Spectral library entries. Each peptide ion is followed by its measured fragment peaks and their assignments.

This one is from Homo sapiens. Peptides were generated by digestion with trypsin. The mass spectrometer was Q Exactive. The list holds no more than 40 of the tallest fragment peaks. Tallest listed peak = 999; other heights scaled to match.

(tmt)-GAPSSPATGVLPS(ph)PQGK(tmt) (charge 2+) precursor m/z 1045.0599
```
110.071(129)
111.316(72)
133.657(72)
138.055(185)
165.739(71)
167.081(175)
176.159(131)
188.159(196)
193.914(74)
228.594(77)
230.170(999) "cleaved tag"
248.180(433)
259.195(124) "a1"
287.191(289) "b1"
316.626(72)
330.233(444) "a2"
358.228(662) "b2"
376.275(287) "y1"
433.297(349) "y2"
514.320(101) "a4"
542.313(224) "b4"
601.350(144) "a5"
611.335(218) "b5-18"
629.344(169) "b5"
658.408(733) "y4"
667.364(94)
727.426(139) "y5-98"
755.423(407)
797.439(123) "b7"
824.478(148) "y6-98"
825.486(227)
842.486(404)
955.495(137) "b9"
1005.570(183)
1026.573(128) "a10"
1054.573(263) "b10"
1167.656(124) "b11"
1168.648(145)
1383.259(93)
1694.779(86)
```
Match confidence: very high

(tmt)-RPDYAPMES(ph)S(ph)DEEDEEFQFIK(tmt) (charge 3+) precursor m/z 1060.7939
```
120.080(495) "imm. F"
153.101(146)
155.081(151)
167.081(241)
169.096(128) "int(AP)"
175.118(276)
185.092(176)
188.159(127)
230.169(620) "cleaved tag"
238.118(204)
256.129(495)
270.107(333)
288.119(200)
294.180(268)
299.678(239) "b3^2"
327.165(389)
344.248(369)
369.243(144)
376.274(999) "y1"
386.270(383) "b1"
398.202(423)
465.253(189) "b6^2"
469.240(173)
489.358(641) "y2"
538.301(212)
581.323(180) "b3-17"
593.325(136)
595.295(131) "b8^2"
598.350(526) "b3"
636.426(564) "y3"
721.830(246)
747.463(133) "y4-17"
761.411(187) "b4"
764.487(139) "y4"
804.453(214) "a5"
813.434(141)
832.448(363) "b5"
908.383(186)
910.488(342)
911.554(211) "y5"
```
Match confidence: very high